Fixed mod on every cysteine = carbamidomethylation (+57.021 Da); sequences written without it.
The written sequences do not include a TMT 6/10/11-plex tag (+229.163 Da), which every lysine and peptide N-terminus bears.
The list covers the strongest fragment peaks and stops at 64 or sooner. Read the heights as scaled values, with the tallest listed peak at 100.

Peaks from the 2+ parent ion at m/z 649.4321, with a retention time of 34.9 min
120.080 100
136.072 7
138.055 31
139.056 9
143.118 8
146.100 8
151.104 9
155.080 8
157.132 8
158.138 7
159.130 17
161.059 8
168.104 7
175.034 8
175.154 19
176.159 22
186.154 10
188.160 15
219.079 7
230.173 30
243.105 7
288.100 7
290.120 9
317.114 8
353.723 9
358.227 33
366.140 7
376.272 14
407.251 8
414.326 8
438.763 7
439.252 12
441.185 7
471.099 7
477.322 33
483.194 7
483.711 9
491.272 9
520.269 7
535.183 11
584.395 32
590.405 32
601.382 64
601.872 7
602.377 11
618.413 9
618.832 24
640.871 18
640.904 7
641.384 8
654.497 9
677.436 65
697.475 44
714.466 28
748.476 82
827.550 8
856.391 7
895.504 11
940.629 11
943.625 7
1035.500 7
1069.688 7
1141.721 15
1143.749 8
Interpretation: QIILPQK
P(correct): 95%
Alternatives: n/a
Theoretical neutral mass: 1296.8535 Da; Precursor mass error: -3.0 ppm; Share of listed intensity explained: 22%; Cleavages seen: 5 of 6; From protein: Guanosine nucleotide diphosphate dissociation inhibitor (HaLaN_10276, A0A699Z4P5); Stretches of unproven order: P5-Q6
Peak labels: 376.27 is y1, 601.38 is y3, 714.47 is y4, 827.55 is y5, 940.63 is y6, 358.23 is b1, 584.40 is b3, 697.48 is b4

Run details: Sample details: organism: Haematococcus pluvialis; material: extracellular vesicles from culture medium; treatment: high light (350 µmol/m2/s) and sodium acetate (45 mM) stress; extract: exosome protein extraction kit, tryptic peptides; method: TMT labelling, HPLC fractionation, LC-MS/MS. For digestion, trypsin was used.